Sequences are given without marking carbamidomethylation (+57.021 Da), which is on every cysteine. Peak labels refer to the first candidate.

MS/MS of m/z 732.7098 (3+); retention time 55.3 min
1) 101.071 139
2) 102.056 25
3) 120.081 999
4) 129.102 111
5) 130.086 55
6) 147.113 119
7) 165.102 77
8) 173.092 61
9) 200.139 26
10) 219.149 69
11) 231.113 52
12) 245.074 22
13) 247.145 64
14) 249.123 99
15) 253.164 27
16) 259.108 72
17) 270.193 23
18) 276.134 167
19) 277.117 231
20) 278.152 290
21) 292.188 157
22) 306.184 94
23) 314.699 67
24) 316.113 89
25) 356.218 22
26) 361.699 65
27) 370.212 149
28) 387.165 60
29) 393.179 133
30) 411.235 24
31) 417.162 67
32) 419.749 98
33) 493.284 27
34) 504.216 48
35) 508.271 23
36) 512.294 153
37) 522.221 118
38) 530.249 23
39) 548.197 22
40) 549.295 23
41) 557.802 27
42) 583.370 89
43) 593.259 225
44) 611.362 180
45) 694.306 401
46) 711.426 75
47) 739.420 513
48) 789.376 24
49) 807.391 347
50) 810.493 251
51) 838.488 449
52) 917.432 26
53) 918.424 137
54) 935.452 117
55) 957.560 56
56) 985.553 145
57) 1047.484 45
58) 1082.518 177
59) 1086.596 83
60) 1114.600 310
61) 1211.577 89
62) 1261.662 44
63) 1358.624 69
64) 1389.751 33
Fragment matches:
- Imm-F, 120.081
- b6, 739.420
- b7, 838.488
- y6, 694.306
- y7, 807.391
- b9, 1114.600
- y2, 278.152
- a7, 810.493
- int. FE, 277.117
- y5, 593.259
- b5, 611.362
- y9, 1082.518
- int. FQ, 276.134
- b4, 512.294
- b6^2, 370.212
- b8, 985.553
- Imm-Q, 101.071
- y8-NH3, 918.424
- y3, 393.179
- y1, 147.113
- y4, 522.221
- y8, 935.452
- y1-H2O, 129.102
- int. FE-CO, 249.123
- b7^2, 419.749
- b5^2, 306.184
- int. AED, 316.113
- a5, 583.370
- a6, 711.426
- int. FE-H2O, 259.108
- y11, 1358.624
- int. VF-CO, 219.149
- int. TAED, 417.162
- b6-NH3^2, 361.699
- int. VF, 247.145
- int. TA, 173.092
- a8, 957.560
- y1-NH3, 130.086
- y4-H2O, 504.216
- b10, 1261.662
- b2-NH3, 253.164
- b8^2, 493.284
- b9^2, 557.802
- y8-H2O, 917.432
- Imm-E, 102.056
- y7-H2O, 789.376
- b7-NH3^2, 411.235
- b2, 270.193
- b9-NH3^2, 549.295
- int. ED, 245.074
Matches:
#1 IRQNVQVFEFQLTAEDMK, 0.99
Calculated mass: 2195.1045 Da; Precursor mass error: +1.4 ppm; Cleavages seen: 15 of 17; Stretches of unproven order: I1-R2, Q3-N4

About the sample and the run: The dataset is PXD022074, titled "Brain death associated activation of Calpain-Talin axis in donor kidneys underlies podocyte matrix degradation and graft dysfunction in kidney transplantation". Species: Homo sapiens. Sample details: run type: fraction series; material: kidney cortex biopsy, pooled; fraction: gel slice 16. The sample was digested using trypsin. The measurements were made on Q Exactive HF.